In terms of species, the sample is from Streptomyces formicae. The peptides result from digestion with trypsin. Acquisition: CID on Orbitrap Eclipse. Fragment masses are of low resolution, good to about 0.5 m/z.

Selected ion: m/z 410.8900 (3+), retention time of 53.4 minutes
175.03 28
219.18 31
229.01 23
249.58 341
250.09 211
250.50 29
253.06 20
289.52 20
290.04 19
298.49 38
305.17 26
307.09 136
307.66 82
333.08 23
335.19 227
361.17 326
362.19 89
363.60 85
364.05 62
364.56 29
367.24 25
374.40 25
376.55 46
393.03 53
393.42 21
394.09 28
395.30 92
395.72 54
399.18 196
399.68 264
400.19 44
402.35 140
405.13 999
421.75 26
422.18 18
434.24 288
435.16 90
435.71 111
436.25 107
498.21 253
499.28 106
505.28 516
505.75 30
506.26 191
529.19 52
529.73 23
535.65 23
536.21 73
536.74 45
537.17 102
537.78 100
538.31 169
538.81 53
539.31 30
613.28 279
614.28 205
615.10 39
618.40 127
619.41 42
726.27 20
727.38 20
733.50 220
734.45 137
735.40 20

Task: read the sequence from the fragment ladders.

The 3+ precursor ion, m/z 410.8900, has neutral mass 1229.648 Da.

y series, read from the C-terminus, beginning at water plus a proton (19.018):
y1 175.03: +156.01 = R
y2 361.17: +186.14 = W
y3 498.21: +137.04 = H
y4 613.28: +115.07 = D
y5 726.27: +112.99 = L/I
Gap between the last y ion and the whole peptide (MH+): 504.39 = a gap that may be A + E, or L/I + S, or T + V, after taking off the terminal +304.21 (this step gives no order)

b ladder, starting at 1.007 for a proton, read from the N-terminus:
b1 434.24: +433.23 = E with the terminal +304.21
b2 505.28: +71.04 = A
b3 618.40: +113.12 = L/I
b4 733.50: +115.10 = D
The whole peptide (MH+ - H2O) lies 479.14 above the last b ion, matching residues left unassigned

Matched peptide: [TMTpro]-EALDHWR. Calculated mass: 1229.648 Da. Note that the steps do not separate L from I.

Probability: 99%
Peak assignments:
405.13 → p-H2O+++
505.28 → b2+
249.58 → y3++
361.17 → y2+
434.24 → b1+
613.28 → y4+
399.68 → y6++
498.21 → y3+
733.50 → b4+
734.45 → b4+ 13C
307.09 → y4++
618.40 → b3+
435.71 → b5++
499.28 → y3+ 13C
435.16 → b1+ 13C
362.19 → y2+ 13C
363.60 → y5++
619.41 → b3+ 13C
175.03 → y1+
367.24 → b4++
726.27 → y5+